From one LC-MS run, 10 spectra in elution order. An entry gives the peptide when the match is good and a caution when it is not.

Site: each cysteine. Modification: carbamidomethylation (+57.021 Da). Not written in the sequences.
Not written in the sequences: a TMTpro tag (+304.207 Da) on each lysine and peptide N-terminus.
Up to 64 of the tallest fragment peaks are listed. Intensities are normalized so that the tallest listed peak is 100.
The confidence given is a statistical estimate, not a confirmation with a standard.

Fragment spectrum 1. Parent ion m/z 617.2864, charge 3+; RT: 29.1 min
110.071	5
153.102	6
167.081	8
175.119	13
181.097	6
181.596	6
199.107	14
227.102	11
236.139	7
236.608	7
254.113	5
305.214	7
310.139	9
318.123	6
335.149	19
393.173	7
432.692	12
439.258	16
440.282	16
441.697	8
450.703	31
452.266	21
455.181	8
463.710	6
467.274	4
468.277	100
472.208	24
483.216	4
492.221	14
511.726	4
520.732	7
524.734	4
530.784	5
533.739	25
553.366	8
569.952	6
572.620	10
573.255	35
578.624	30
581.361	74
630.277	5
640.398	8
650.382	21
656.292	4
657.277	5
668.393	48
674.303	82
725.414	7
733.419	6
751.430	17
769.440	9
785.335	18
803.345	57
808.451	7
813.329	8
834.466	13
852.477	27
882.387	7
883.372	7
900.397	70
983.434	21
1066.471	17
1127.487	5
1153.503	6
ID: YLSTT(+79.97)PETTHCR
Confidence in the match: near certain, 99%
Modified residues: phosphorylation on T5; Elemental formula: C69[13C]7H122N19[15N]2O28PS; Bond coverage: 11 of 11; Neutral mass: 1848.837 Da
Explained peaks:
b1 468.28
y5 674.30
b2 581.36
y7 900.40
y6 803.35
b3 668.39
y4 573.26
y7(2+) 450.70
b5-H3PO4 852.48
y3 472.21
b3-H2O 650.38
y8-H3PO4 983.43
y2 335.15
y6-H2O 785.34
b4-H2O 751.43
a1 440.28
internal PE-CO 199.11
y8-H3PO4(2+) 492.22
y1 175.12
internal PE 227.10
b4 769.44
a2 553.37
a3 640.40
y7-H2O(2+) 441.70
y3-NH3 455.18
tag ion 305.21
y7-H2O 882.39
y6-H2O(2+) 393.17
y3(2+) 236.61
y7-NH3 883.37
y2-NH3 318.12
imm(H) 110.07
y5-NH3 657.28
y5-H2O 656.29

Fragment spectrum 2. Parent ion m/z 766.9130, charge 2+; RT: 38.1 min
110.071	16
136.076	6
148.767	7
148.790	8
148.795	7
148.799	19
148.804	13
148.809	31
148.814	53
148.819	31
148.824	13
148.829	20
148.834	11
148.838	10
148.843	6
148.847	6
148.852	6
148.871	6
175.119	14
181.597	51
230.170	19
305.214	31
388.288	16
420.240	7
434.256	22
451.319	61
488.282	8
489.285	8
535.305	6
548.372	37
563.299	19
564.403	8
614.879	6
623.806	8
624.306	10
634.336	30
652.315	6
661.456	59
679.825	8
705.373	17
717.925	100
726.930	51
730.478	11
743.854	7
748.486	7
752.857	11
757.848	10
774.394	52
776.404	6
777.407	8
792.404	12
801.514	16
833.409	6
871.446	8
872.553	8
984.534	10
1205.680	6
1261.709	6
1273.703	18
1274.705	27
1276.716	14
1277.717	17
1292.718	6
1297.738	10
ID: EEAAS(+79.97)PLK
Confidence in the match: near certain, 99%
Modified residues: phosphorylation on S5; Elemental formula: C52[13C]14H112N11[15N]4O23P; Bond coverage: 7 of 7; Neutral mass: 1531.811 Da
Explained peaks:
parent-H3PO4(2+) 717.93
y1 451.32
y3 661.46
b5-H3PO4 774.39
tag ion 305.21
b3 634.34
b1 434.26
b2 563.30
b4 705.37
y5-H3PO4 801.51
y4-H3PO4 730.48
b7-H3PO4 984.53
y2 564.40
y6-H3PO4 872.55
b6-H3PO4 871.45
a2 535.31

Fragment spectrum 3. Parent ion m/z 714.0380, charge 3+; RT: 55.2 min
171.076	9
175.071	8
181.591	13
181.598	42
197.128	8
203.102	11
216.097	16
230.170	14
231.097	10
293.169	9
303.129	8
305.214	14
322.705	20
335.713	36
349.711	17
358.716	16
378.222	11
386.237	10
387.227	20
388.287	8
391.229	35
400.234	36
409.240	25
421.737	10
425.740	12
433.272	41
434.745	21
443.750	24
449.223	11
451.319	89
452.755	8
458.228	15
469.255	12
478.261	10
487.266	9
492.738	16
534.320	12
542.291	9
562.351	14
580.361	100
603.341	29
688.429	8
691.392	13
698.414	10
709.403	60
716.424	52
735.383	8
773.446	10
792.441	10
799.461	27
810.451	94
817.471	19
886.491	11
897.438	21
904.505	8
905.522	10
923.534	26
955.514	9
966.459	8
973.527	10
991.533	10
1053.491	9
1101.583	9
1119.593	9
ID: QTS(+79.97)LTSSQLTEEK
Confidence in the match: near certain, 98%
Modified residues: phosphorylation on S3; Elemental formula: C75[13C]14H153N18[15N]4O35P; Bond coverage: 7 of 12; Neutral mass: 2139.092 Da
Explained peaks:
y2 580.36
y4 810.45
y1 451.32
y3 709.40
b4-H3PO4 716.42
b1 433.27
b3-H3PO4 603.34
y5 923.53
b5-H2O 897.44
b5-H3PO4 817.47
internal SQ 216.10
y2-H2O 562.35
tag ion 305.21
y3-H2O 691.39
b2 534.32
internal TE-CO 203.10
b7-H3PO4 991.53
y4-H2O 792.44
internal TE 231.10
y5-H2O 905.52
b8-H3PO4 1119.59
b6-H3PO4 904.51
internal SS 175.07
internal SSQ 303.13

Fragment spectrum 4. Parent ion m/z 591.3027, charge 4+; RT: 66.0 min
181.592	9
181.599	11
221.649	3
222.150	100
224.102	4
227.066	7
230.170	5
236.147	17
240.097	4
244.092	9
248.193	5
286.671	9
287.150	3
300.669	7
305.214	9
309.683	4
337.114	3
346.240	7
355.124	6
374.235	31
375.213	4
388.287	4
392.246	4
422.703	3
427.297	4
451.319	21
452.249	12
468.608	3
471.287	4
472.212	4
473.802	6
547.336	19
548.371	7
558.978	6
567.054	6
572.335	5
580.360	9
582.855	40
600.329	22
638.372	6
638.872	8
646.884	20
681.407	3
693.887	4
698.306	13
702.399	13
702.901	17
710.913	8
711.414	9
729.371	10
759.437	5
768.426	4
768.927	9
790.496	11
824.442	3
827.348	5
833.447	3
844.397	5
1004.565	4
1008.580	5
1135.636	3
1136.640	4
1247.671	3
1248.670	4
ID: S(+79.97)PEEDQQAFRPLEK
Confidence in the match: near certain, 99%
Modified residues: phosphorylation on S1; Elemental formula: C88[13C]14H163N22[15N]4O35P; Bond coverage: 11 of 13; Neutral mass: 2361.182 Da
Explained peaks:
y7(2+) 582.86
b3-H3PO4 600.33
y1 451.32
y8(2+) 646.88
y6(2+) 547.34
y9-NH3(2+) M+1 702.90
b3 698.31
y9-NH3(2+) 702.40
y4 790.50
b4-H3PO4 729.37
y9(2+) M+1 711.41
y2 580.36
tag ion 305.21
y8-NH3(2+) M+1 638.87
y9(2+) 710.91
y5(2+) 473.80
y8-NH3(2+) 638.37
b4 827.35
b5-H3PO4 844.40
b2-H3PO4 471.29
y10(2+) 768.43
internal AFR 375.21
b1 472.21
y11-NH3(2+) 824.44

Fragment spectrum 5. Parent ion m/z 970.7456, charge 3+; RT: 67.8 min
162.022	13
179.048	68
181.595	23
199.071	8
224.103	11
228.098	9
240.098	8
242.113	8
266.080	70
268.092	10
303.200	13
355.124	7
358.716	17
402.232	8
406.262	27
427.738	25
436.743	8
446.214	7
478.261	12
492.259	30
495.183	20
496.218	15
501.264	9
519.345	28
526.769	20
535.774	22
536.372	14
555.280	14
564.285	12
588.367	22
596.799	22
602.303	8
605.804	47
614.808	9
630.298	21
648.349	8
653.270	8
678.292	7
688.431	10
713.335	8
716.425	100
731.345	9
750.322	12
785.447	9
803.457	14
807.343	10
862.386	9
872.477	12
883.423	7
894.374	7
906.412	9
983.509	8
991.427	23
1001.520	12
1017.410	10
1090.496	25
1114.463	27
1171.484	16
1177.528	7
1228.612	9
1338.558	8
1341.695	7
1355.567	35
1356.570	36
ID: TLS(+79.97)QSS(+79.97)ESGTLPSGPPGHTMEVSC
Confidence in the match: toss-up, 40%
Other contenders: TLS(+79.97)QSSES(+79.97)GTLPSGPPGHTMEVSC - long shot, 35%; TLS(+79.97)QSSESGT(+79.97)LPSGPPGHTMEVSC - long shot, 10%
Localization is not certain.
Neutral mass: 2909.215 Da
Explained peaks (best match):
b4-H3PO4 716.43
y2 266.08
y1 179.05
y13 M+1 1356.57
y13 1355.57
b2 519.35
y10 1114.46
b1 406.26
b3-H3PO4 588.37
y11 1171.48
b5-H3PO4 803.46
internal PSG-H2O 224.10
y9 1017.41
internal PGHTME 653.27
internal PSG 242.11
b5-H2O 883.42
y13(2+) 678.29

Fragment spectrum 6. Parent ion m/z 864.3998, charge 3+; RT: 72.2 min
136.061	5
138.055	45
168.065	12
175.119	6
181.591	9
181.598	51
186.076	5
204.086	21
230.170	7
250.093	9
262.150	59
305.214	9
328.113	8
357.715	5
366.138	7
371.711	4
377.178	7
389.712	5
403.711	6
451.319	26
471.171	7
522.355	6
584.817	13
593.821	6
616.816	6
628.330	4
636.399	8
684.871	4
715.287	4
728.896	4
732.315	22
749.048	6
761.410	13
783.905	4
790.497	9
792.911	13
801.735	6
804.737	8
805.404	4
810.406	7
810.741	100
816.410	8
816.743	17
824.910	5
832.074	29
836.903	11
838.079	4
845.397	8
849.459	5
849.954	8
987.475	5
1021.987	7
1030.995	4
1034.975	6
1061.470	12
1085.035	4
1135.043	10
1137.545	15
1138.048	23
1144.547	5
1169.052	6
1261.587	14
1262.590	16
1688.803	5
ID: M(+15.99)S(+79.97)REPTLDSISELPEEDSR
Confidence in the match: very likely, 85%
Modified residues: oxidation on M1 and phosphorylation on S2; Elemental formula: C97[13C]7H173N26[15N]2O44PS; Bond coverage: 7 of 18; Neutral mass: 2590.178 Da
Explained peaks:
y2 262.15
y6 732.32
y11 M+1 1262.59
y11 1261.59
y9 1061.47
tag ion 305.21
y7 845.40
y3 377.18
b15-NH3(2+) 1034.98
y1 175.12
b8-H3PO4(2+) 616.82
b4-H3PO4(2+) 403.71
b12-H3PO4(2+) 824.91
y6-NH3 715.29

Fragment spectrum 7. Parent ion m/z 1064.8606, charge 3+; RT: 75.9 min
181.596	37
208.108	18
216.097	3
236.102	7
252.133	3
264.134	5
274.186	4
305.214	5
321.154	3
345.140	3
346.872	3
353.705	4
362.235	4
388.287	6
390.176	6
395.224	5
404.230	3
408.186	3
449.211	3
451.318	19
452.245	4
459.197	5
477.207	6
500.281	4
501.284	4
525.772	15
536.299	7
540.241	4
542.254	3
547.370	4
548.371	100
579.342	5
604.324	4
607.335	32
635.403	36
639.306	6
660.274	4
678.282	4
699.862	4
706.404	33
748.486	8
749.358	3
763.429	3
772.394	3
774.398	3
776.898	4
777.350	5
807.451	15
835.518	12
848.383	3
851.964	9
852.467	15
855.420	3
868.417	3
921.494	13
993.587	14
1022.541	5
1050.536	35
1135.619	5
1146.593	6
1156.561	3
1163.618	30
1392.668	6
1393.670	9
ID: GSSAVTNELCS(+79.97)PPGSSNVAGTSLSPK
Confidence in the match: very likely, 95%
Modified residues: phosphorylation on S11; Elemental formula: C118[13C]14H221N32[15N]4O50PS; Bond coverage: 15 of 25; Neutral mass: 3191.560 Da
Explained peaks:
y2 548.37
y3 635.40
b8 1050.54
b5 706.40
b4 607.34
b9 1163.62
y1 451.32
y15(2+) M+1 852.47
b6 807.45
y7 993.59
b7 921.49
y5 835.52
b11-H3PO4 M+1 1393.67
y15(2+) 851.96
y4 748.49
b3 536.30
b9-NH3 1146.59
b11-H3PO4 1392.67
a8 1022.54
a9 1135.62
a4 579.34
tag ion 305.21
internal PPGSSN 540.24
b1 362.24
internal TN 216.10
internal PGSSNV 542.25
internal TNE 345.14
internal PPG 252.13

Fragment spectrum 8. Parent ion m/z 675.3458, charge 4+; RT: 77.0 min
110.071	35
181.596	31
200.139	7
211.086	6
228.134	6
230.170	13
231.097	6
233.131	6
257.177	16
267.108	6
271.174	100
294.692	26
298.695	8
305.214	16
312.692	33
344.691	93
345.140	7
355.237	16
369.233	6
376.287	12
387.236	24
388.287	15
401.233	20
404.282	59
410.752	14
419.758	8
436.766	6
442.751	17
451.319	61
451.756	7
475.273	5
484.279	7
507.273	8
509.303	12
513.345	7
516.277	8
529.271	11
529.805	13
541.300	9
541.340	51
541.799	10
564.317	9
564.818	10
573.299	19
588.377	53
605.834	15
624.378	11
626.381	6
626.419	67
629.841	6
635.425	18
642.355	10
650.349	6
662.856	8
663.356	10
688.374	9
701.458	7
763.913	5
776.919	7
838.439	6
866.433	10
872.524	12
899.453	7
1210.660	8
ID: VHM(+15.99)ITENINTS(+79.97)WGNIHK
Confidence in the match: very likely, 90%
Other contenders: VHM(+15.99)ITENINT(+79.97)SWGNIHK - long shot, 5%
Localization is not certain.
Modified residues: oxidation on M3 and phosphorylation on S11; Elemental formula: C103[13C]14H187N28[15N]4O36PS; Bond coverage: 13 of 16; Neutral mass: 2697.354 Da
Explained peaks (best match):
b2(2+) 271.17
b3(2+) 344.69
y1 451.32
b1 404.28
y2 588.38
b2 541.34
imm(H) 110.07
y2(2+) 294.69
b4(2+) 401.23
b7(2+) 573.30
b5-H2O(2+) 442.75
tag ion 305.21
y6(2+) 529.81
a1 376.29
y5 872.52
b3-CH4SO 624.38
y7-H3PO4(2+) M+1 564.82
b3 688.37
y7-H3PO4(2+) 564.32
b6-H2O(2+) 507.27
b6(2+) 516.28
internal NI-CO 200.14
a2 513.35
b5(2+) 451.76
internal TEN 345.14
y3 701.46
b8(2+) 629.84
y5(2+) 436.77
internal NI 228.13
internal TE 231.10

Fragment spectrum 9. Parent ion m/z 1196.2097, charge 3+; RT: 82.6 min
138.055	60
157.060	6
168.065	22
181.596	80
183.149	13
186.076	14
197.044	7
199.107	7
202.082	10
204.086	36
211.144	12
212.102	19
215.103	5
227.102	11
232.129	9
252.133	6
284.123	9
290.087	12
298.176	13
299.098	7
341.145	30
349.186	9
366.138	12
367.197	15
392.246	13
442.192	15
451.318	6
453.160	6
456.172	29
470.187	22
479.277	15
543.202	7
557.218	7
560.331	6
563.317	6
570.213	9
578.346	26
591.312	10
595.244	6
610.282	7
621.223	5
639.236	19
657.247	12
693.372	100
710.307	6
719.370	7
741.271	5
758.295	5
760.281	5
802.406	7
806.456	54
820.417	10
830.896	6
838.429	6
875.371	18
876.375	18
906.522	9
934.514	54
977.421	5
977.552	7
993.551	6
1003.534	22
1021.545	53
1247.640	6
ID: SSVDIQSPEGGDNSVPLSSIEQT(+79.97)PNEESSNV
Confidence in the match: toss-up, 50%
Other contenders: SSVDIQSPEGGDNS(+79.97)VPLSSIEQTPNEESSNV - long shot, 15%; SSVDIQSPEGGDNSVPLSS(+79.97)IEQTPNEESSNV - long shot, 10%; SSVDIQSPEGGDNSVPLS(+79.97)SIEQTPNEESSNV - long shot, 10%
Localization is not certain.
Neutral mass: 3585.607 Da
Explained peaks (best match):
b4 693.37
b5 806.46
b6 934.51
b7 1021.55
internal PNE 341.15
internal PEGGD 456.17
b3 578.35
internal PNEE 470.19
b7-H2O 1003.53
y8 M+1 876.38
y8 875.37
b2 479.28
internal QSPE 442.19
b1 392.25
internal PLS 298.18
a6 906.52
y2 232.13
internal PEGGDN 570.21
internal PEG 284.12
internal PNEES 557.22
a7 993.55
b9 1247.64
b3-H2O 560.33
y2-NH3 215.10

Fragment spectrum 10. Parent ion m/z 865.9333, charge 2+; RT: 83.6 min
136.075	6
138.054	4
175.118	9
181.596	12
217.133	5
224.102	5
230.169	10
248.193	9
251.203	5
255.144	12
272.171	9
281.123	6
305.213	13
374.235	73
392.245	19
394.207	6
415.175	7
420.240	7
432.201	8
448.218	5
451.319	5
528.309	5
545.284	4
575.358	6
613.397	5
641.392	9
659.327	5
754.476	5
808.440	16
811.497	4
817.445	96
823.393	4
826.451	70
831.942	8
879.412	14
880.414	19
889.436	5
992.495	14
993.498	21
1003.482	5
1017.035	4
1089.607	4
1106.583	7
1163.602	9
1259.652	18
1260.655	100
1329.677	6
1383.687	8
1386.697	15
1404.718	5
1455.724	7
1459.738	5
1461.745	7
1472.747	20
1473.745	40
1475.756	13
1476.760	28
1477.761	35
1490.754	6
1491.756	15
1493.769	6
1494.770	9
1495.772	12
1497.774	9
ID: S(+79.97)PGILGYNICPR
Confidence in the match: very likely, 90%
Modified residues: phosphorylation on S1; Elemental formula: C67[13C]7H121N18[15N]2O23PS; Bond coverage: 8 of 11; Neutral mass: 1729.852 Da
Explained peaks:
y11 1259.65
y7 879.41
y8 992.50
tag ion 305.21
y2-NH3 255.14
y1 175.12
b4-H3PO4 641.39
y2 272.17
y3 432.20
y3-NH3 415.18
imm(Y) 136.08
b5-H3PO4 754.48
y5 659.33
b3-H3PO4 528.31
b6-H3PO4 811.50
y4 545.28

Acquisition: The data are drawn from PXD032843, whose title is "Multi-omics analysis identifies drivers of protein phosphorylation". In terms of species, the sample is from Mus musculus. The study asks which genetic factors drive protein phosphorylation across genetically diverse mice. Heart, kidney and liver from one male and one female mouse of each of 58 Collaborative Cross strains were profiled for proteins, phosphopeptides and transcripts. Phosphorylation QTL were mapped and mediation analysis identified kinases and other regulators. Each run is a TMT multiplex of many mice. Urea lysis, reduction/alkylation, Lys-C/trypsin digestion, TMT16plex (heart, kidney) or TMT11plex (liver) labelling with pooled reference channel, Fe-NTA phosphopeptide enrichment; nanoLC on Orbitrap Eclipse/Lumos, SPS-MS3, FAIMS. Conditions of this sample: strain: Collaborative Cross strains (mixed in multiplex); material: heart; treatment: fasted 6 hours; extract: Fe-NTA phosphopeptide enrichment; multiplexed samples: male and female mice of 58 Collaborative Cross strains plus pooled reference. For digestion, trypsin was used. Fragmentation by HCD.